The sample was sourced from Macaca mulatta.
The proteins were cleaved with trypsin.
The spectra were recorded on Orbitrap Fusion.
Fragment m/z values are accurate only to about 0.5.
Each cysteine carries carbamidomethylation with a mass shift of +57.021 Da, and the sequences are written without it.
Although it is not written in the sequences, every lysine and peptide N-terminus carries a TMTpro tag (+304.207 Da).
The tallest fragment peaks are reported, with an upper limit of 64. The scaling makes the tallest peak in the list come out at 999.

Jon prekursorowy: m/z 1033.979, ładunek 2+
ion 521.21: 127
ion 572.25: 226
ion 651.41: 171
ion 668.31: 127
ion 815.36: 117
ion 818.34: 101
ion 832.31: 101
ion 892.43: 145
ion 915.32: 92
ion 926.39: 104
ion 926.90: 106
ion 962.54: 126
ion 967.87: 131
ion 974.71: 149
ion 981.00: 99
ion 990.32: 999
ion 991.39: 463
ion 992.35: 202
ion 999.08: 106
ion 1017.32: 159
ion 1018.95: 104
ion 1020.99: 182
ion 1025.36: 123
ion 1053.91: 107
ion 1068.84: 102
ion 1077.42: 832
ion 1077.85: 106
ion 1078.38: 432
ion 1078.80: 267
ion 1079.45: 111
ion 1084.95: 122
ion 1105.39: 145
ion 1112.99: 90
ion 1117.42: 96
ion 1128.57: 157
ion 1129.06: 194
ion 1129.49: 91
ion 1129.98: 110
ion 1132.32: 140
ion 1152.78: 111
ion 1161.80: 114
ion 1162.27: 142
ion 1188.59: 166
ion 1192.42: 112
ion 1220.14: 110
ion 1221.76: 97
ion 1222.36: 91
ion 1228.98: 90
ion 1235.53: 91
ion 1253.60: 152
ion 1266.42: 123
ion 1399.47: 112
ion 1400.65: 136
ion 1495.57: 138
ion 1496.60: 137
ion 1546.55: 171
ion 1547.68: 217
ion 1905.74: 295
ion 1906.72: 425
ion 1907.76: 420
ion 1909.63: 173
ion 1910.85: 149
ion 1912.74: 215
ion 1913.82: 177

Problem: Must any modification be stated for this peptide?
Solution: No modification to report.

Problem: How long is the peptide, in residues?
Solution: Its length is 14 residues.

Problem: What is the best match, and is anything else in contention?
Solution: SEFFFDSAMESYFR
Assignment confidence: very strong
Other contenders: none found

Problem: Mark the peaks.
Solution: y(4) at 572.25, y(6) at 832.31, y(8) at 990.32, y(9) at 1105.39, y(11) at 1399.47, y(12) at 1546.55, b(2) at 521.21, b(3) at 668.31, b(4) at 815.36, b(5) at 962.54, b(6) at 1077.42, b(8) at 1235.53, b(10) at 1495.57, y(8) 13C at 991.39, b(10) 13C at 1496.60

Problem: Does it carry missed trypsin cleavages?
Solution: No, none.

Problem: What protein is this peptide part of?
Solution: Phospholipid transfer protein (PLTP, F6RAY8), residues 289 to 302; the same sequence is also encoded elsewhere (other genes: 1).

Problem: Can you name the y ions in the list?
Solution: y4, y6, y8, y9, y11 and y12.

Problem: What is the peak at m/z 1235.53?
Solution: The signal at m/z 1235.53 is annotated b(8): the first 8 residues (SEFFFDSA), charge 1+.